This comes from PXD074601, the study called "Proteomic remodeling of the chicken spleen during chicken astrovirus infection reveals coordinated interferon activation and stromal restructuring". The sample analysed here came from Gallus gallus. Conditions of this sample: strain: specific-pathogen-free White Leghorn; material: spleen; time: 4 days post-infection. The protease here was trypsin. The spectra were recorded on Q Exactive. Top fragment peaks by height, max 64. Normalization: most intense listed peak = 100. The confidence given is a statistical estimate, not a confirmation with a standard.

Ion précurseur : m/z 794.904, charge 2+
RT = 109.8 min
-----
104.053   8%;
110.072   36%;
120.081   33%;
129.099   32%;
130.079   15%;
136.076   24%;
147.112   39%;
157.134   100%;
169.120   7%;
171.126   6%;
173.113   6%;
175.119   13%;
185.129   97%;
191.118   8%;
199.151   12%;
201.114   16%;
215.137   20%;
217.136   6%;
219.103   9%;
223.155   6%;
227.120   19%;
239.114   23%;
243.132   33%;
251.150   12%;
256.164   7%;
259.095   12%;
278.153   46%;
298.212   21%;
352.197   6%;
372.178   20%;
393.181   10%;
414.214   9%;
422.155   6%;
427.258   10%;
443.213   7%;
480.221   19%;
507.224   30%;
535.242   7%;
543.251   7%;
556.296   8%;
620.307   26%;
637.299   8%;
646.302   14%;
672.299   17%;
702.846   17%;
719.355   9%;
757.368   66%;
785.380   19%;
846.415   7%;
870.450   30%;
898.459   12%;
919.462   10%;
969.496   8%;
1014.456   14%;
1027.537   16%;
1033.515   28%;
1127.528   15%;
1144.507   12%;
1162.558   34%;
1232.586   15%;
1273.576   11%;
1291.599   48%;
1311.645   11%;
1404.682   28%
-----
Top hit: AIIEEYLHINDMK (prob. 99%)
PTMs: none | Bonds covered: 11 of 12 | From protein: Eukaryotic translation initiation factor 4 gamma 1 (EIF4G1, A0A8V0Z8Y0) | Residues the ladder does not order: A1-I2
Annotated peaks:
-----
104.053   8% "imm(M)";
110.072   36% "imm(H)";
120.081   33% "none";
129.099   32% "none";
130.079   15% "none";
136.076   24% "imm(Y)";
147.112   39% "y1";
157.134   100% "a2";
169.120   7% "none";
171.126   6% "none";
173.113   6% "none";
175.119   13% "none";
185.129   97% "b2";
191.118   8% "none";
199.151   12% "none";
201.114   16% "none";
215.137   20% "int. IE-28";
217.136   6% "none";
219.103   9% "none";
223.155   6% "int. LH-28";
227.120   19% "none";
239.114   23% "none";
243.132   33% "int. IE";
251.150   12% "int. LH";
256.164   7% "none";
259.095   12% "none";
278.153   46% "y2";
298.212   21% "b3";
352.197   6% "none";
372.178   20% "int. IEE";
393.181   10% "y3";
414.214   9% "int. YLH";
422.155   6% "int. EEY";
427.258   10% "b4";
443.213   7% "none";
480.221   19% "int. HIND";
507.224   30% "y4";
535.242   7% "int. IEEY";
543.251   7% "none";
556.296   8% "b5";
620.307   26% "y5";
637.299   8% "y10-18^2";
646.302   14% "y10^2";
672.299   17% "none";
702.846   17% "y11^2";
719.355   9% "b6";
757.368   66% "y6";
785.380   19% "none";
846.415   7% "none";
870.450   30% "y7";
898.459   12% "none";
919.462   10% "none";
969.496   8% "b8";
1014.456   14% "none";
1027.537   16% "none";
1033.515   28% "y8";
1127.528   15% "none";
1144.507   12% "none";
1162.558   34% "y9";
1232.586   15% "none";
1273.576   11% "y10-18";
1291.599   48% "y10";
1311.645   11% "b11";
1404.682   28% "y11"
-----